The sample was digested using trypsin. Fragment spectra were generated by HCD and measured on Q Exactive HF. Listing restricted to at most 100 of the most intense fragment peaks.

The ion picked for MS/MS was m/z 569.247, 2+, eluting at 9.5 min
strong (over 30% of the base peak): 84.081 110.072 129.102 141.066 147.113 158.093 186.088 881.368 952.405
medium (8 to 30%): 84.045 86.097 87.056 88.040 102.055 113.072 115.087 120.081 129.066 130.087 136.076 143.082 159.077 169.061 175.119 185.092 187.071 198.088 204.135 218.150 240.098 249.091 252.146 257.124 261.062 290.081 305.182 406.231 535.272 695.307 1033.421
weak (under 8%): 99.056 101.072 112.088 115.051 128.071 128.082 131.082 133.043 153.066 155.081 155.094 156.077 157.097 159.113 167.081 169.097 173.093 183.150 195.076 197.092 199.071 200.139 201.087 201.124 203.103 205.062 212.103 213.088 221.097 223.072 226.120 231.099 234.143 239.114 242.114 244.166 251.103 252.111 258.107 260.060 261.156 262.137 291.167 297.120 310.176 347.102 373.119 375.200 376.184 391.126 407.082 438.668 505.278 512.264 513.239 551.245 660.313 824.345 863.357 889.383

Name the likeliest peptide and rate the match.
NAAGEC[Carbamidomethyl]ETSAK
Estimated probability: 0.99

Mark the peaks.
84.045 (imm(E-H2O)) | 84.081 (imm(K-NH3)) | 87.056 (a1) | 101.072 (AG-CO internal) | 102.055 (imm(E)) | 115.087 (AA-CO internal) | 129.066 (AG internal) | 129.102 (y1-H2O) | 130.087 (y1-NH3) | 131.082 (SA-CO internal) | 133.043 (imm(C(cam))) | 141.066 (SA-H2O internal) | 143.082 (AA internal) | 147.113 (y1) | 158.093 (a2) | 159.077 (SA internal) | 169.061 (b2-NH3) | 186.088 (b2) | 187.071 (GE internal) | 200.139 (y2-H2O) | 201.124 (y2-NH3) | 203.103 (ET-CO internal) | 213.088 (ET-H2O internal) | 218.150 (y2) | 231.099 (ET internal) | 239.114 (b3-H2O) | 240.098 (b3-NH3) | 257.124 (b3) | 258.107 (AGE internal) | 290.081 (EC[Carbamidomethyl] internal) | 297.120 (b4-NH3) | 305.182 (y3) | 347.102 (GEC[Carbamidomethyl] internal) | 373.119 (C[Carbamidomethyl]ET-H2O internal) | 391.126 (C[Carbamidomethyl]ET internal) | 406.231 (y4) | 535.272 (y5) | 695.307 (y6) | 824.345 (y7) | 863.357 (y8-H2O) | 881.368 (y8) | 952.405 (y9)

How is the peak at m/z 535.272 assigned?
Peak at m/z 535.272, assigned y5: the last 5 residues (ETSAK), charge 1+.

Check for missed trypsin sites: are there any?
Missed cleavages: none.

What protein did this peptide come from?
Muscle M-line assembly protein unc-89 (unc-89, O01761, Caenorhabditis elegans), residues 2249 to 2259.